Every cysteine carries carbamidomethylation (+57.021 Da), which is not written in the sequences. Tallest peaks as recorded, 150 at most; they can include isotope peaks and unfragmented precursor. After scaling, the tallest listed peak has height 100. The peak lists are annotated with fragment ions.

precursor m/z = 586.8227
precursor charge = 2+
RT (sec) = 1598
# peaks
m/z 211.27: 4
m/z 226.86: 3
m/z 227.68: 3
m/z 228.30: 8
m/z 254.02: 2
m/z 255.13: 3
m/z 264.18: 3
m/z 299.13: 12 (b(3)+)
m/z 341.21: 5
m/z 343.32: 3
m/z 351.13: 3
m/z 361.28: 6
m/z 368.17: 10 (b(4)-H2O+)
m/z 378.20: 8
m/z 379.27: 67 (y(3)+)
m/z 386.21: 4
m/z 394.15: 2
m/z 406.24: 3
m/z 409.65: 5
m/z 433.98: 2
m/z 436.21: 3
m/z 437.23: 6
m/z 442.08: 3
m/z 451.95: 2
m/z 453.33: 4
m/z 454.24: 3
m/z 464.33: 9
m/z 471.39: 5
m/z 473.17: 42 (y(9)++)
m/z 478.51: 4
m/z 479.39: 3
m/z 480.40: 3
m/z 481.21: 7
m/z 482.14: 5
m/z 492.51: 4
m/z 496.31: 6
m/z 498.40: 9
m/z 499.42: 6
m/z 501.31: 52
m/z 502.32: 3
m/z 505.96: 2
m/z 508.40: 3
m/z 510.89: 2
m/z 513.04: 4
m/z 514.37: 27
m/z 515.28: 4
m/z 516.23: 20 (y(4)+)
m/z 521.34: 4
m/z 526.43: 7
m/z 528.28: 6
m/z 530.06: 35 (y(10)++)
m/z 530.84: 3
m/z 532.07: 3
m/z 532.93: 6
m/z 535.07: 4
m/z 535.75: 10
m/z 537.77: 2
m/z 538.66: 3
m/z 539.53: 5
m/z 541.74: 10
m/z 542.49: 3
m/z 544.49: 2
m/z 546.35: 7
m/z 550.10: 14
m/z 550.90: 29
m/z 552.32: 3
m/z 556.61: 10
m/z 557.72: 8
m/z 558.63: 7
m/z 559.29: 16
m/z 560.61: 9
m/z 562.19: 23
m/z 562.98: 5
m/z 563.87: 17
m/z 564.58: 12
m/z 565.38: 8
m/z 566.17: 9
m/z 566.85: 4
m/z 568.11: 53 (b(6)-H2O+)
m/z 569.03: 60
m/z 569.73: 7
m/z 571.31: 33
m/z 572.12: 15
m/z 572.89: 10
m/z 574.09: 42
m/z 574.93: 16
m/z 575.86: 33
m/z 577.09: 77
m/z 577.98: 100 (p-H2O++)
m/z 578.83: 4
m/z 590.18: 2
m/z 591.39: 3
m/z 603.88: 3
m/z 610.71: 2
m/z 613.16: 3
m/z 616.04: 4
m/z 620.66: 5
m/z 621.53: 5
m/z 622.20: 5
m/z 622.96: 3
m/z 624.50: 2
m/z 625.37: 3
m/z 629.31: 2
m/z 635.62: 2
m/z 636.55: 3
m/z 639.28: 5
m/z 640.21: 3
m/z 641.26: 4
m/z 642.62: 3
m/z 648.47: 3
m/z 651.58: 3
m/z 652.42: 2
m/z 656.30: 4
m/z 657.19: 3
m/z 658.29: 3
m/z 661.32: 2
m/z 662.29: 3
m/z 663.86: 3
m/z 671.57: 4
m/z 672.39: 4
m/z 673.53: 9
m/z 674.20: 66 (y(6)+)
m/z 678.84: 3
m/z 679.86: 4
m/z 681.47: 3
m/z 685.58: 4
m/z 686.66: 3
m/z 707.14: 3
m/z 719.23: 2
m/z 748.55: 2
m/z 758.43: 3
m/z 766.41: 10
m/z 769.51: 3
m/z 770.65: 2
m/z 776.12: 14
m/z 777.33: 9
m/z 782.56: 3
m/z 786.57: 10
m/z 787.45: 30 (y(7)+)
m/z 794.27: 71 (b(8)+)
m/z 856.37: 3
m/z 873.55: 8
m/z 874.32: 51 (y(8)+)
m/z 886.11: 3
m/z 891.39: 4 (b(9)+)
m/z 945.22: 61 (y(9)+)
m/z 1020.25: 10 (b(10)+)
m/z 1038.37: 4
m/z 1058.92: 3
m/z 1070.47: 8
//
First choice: LNASLSAHPEK(+6.02), confident, 99%
Precursor error: +1.3 ppm | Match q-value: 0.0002 | Species: Mus musculus | Measured neutral mass: 1171.631 Da | Residues whose order the peaks leave open: S6-A7

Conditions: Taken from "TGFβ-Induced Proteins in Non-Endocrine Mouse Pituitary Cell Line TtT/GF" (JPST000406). Origin (species): Mus musculus. Sample conditions: strain: TtT/GF; material: cultured cells; silac mix: vehicle (light) and TGFβ (heavy); fraction: fraction 16. Protease: trypsin. Instrument for these spectra: LTQ Orbitrap. The fragment scans are low resolution (about ±0.5 m/z).